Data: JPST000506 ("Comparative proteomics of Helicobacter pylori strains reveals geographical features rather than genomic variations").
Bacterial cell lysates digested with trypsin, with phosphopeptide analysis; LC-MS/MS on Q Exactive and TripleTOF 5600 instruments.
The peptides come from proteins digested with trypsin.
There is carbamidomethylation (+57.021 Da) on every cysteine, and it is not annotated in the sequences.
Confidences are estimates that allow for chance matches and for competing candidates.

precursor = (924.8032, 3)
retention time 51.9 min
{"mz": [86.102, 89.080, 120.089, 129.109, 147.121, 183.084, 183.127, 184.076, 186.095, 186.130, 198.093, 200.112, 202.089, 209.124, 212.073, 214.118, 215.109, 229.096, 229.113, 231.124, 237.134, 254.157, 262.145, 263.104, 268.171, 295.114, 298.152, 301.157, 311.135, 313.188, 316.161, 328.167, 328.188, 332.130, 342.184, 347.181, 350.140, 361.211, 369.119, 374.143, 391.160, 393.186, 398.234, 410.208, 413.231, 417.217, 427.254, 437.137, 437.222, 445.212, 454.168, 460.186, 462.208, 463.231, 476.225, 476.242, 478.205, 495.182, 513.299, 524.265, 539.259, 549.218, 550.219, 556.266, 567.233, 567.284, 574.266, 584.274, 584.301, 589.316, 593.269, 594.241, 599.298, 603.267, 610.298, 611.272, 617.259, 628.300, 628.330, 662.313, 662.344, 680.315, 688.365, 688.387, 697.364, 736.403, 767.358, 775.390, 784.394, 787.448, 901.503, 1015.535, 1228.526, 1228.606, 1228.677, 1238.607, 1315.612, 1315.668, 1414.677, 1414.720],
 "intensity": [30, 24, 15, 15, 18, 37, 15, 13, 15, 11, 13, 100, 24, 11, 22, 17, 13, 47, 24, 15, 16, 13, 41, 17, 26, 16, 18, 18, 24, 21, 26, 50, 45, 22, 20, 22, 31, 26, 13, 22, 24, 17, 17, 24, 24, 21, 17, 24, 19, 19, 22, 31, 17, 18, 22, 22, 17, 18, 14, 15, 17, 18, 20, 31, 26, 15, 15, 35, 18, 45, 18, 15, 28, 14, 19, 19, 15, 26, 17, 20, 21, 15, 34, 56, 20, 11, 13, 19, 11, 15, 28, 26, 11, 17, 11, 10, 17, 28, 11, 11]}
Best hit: AQFDSLIGNANNLVSNVNNVVLDVDK - 90%
Matched intensity: 14%
Fragment assignments: 361.21 is y3, 476.24 is y4, 589.32 is y5, 688.39 is y6, 787.45 is y7, 901.50 is y8, 1015.54 is y9, 1228.68 is y11, 1315.67 is y12, 662.31 is b6, 775.39 is b7